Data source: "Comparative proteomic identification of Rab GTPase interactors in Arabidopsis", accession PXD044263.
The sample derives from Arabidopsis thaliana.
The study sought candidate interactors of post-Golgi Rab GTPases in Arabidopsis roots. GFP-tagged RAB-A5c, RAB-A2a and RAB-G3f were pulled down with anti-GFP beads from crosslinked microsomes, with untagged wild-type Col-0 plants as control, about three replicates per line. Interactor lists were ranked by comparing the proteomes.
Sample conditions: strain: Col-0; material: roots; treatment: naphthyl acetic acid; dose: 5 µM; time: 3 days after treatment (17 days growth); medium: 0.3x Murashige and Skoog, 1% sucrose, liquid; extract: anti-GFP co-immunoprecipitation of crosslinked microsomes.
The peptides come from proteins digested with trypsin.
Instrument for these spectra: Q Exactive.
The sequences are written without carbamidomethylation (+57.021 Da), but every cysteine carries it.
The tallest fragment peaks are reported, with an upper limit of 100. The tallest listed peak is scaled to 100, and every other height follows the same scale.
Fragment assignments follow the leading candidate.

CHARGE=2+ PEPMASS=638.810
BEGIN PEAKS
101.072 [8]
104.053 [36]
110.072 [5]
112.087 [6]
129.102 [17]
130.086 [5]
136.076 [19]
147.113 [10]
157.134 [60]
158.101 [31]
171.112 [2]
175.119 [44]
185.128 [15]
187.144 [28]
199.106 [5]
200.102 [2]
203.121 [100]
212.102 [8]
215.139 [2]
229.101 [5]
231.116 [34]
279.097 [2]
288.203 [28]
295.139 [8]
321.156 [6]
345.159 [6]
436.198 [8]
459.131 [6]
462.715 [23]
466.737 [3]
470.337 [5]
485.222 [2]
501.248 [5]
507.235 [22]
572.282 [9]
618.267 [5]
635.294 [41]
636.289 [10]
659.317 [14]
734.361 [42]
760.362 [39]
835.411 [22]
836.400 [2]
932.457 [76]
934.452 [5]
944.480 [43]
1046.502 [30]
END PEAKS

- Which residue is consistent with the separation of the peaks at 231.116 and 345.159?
  The separation is 114.043, consistent with asparagine (N) at residue mass 114.043.

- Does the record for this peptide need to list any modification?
  No, none.

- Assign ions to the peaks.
  * 175.119 = y1 +R
* 436.198 = y3 +TC
* 507.235 = y4 +A
* 635.294 = y5 +Q
* 734.361 = y6 +V
* 835.411 = y7 +T
* 932.457 = y8 +P
* 466.737 = y8^2+
* 1046.502 = y9 +N
* 231.116 = b2 +MV
* 345.159 = b3 +N
* 618.267 = y5-17
* 203.121 = a2
* 171.112 = internal PT-28
* 199.106 = internal PT
* 200.102 = internal QA
* 212.102 = internal NP
* 101.072 = Q immonium
* 104.053 = M immonium
* 112.087 = R-17 immonium

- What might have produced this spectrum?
  MVNPTVQATCR
Confidence in the match: confident
Lower-ranked matches: none

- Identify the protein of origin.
  ATP:AMP phosphotransferase (AT9943_LOCUS22941, A0A7G2FIH1), residues 623 to 633 (shared; other genes: 4).

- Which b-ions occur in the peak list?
  b2 and b3.